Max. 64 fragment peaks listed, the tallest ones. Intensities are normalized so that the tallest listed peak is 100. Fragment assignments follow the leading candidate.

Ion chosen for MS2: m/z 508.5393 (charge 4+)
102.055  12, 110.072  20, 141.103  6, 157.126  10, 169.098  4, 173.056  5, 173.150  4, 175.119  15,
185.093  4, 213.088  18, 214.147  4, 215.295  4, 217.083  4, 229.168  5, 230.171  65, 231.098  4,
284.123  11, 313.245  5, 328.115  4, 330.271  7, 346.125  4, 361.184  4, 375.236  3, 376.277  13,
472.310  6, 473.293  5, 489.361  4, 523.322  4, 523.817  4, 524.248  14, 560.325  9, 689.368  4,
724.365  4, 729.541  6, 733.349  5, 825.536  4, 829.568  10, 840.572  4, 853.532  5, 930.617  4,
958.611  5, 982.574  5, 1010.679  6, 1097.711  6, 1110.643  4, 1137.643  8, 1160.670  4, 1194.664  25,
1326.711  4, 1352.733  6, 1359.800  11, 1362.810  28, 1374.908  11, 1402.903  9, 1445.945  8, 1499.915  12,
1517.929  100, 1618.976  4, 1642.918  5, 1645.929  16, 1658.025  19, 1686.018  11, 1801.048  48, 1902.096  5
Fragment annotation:
376.277	y1+
489.361	y2+
853.532	b3+
982.574	b4+
1110.643	b5+
1326.711	b7+
1194.664	b6-NH3+
825.536	a3+
102.055	immonium E
110.072	immonium H
230.171	cleaved tag
Best candidate: [TMT6plex]-K[TMT6plex]EHEQTDSEIK[TMT6plex]
Reliability: 90%
PTMs: a TMT 6/10/11-plex tag on the N-terminus, a TMT 6/10/11-plex tag on K1 and a TMT 6/10/11-plex tag on K11
Elemental formula: C79[13C]12H150N19[15N]3O29
Calculated monoisotopic mass: 2030.1253 Da
Matched intensity: 23%
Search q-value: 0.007
Protein match: Thyroid receptor-interacting protein 11 (TRIP11, Q15643)
Location: 1386-1396
Species: Homo sapiens
Residues whose order the peaks leave open: K1-H3, T6-D7, S8-E9

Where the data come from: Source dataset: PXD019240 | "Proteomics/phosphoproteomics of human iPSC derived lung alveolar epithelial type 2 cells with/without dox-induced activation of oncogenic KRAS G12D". The sample analysed here came from Homo sapiens. Sample details: strain: iPSC line with NKX2-1 GFP and SFTPC tdTomato reporters; material: iPSC-derived alveolar epithelial type 2 cells; genotype: doxycycline-inducible KRAS G12D in AAVS1; extract: whole proteome; tmt mix: doxycycline vs vehicle. For digestion, trypsin was used. Measured on Q Exactive HF-X. These are deconvoluted peaks, so an ion of higher charge, the precursor included, can appear at its 1+ m/z.